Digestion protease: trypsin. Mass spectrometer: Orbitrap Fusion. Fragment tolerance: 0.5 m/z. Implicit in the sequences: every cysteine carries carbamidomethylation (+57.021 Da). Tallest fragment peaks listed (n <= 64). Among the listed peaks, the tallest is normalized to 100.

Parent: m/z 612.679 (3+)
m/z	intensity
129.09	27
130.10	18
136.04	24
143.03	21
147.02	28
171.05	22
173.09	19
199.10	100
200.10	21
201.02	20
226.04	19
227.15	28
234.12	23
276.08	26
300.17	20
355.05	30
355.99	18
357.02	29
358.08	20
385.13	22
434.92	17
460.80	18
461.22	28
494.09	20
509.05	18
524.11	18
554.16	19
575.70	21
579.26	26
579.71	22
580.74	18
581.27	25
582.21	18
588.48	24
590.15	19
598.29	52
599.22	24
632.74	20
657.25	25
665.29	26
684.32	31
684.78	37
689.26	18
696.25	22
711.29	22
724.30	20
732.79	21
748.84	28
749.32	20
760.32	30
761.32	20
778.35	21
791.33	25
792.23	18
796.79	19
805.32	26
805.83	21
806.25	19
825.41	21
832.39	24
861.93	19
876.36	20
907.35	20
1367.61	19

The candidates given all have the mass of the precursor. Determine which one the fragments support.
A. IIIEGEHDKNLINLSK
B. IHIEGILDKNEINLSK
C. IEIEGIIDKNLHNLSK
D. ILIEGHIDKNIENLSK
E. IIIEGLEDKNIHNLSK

Option E. Matched b and y ions stand at 12 for A, 5 for B, 9 for C, 10 for D and 14 for E.

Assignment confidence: very strong, 99%
Assignments: 199.10 -> a2 | 598.29 -> y5 | 684.78 -> y12++ | 357.02 -> y9+++ | 227.15 -> b2 | 461.22 -> y4 | 748.84 -> y13++ | 147.02 -> y1 | 129.09 -> y1-H2O | 805.32 -> y14++ | 581.27 -> y5-NH3 | 234.12 -> y2 | 711.29 -> y6 | 825.41 -> y7 | 861.93 -> y15++ | 1367.61 -> y12